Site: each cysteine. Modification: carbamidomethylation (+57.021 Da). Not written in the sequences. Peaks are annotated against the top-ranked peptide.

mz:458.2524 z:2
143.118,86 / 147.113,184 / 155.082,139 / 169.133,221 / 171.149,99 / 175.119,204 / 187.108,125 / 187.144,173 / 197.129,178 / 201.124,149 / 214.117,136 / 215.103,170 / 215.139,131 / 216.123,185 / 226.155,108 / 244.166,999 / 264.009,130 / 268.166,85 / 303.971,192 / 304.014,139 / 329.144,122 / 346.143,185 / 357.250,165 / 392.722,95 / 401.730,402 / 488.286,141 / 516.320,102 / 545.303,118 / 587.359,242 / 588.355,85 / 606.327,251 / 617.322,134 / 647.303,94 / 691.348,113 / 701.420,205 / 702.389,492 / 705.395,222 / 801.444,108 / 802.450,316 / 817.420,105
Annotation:
* 147.113 = y1 +K
* 244.166 = y2 +P
* 357.250 = y3 +L
* 488.286 = y4 +M
* 587.359 = y5 +V
* 702.389 = y6 +D
* 801.444 = y7 +V
* 214.117 = b3 +GGV
* 329.144 = b4 +D
* 226.155 = y2-H2O
* 392.722 = y7-NH3 2+
* 346.143 = internal DVM
Peptide: GGVDVMLPK, high, 99%
Mods: none | Elemental formula: C40H70N10O12S | Calculated monoisotopic mass: 914.4895 Da | Precursor mass error: +0.8 ppm | Explained intensity: 40% | Bonds covered: 7 of 8 | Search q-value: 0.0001 | Organism: Bos taurus | Neutral mass: 914.490 Da | Order not shown by the fragments: none

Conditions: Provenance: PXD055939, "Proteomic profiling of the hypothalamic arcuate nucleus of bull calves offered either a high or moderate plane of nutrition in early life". The biological source of the sample is Bos taurus. Sample conditions: material: hypothalamic arcuate nucleus. Protease used: trypsin. Acquisition details: instrument Q Exactive HF, fragmentation HCD.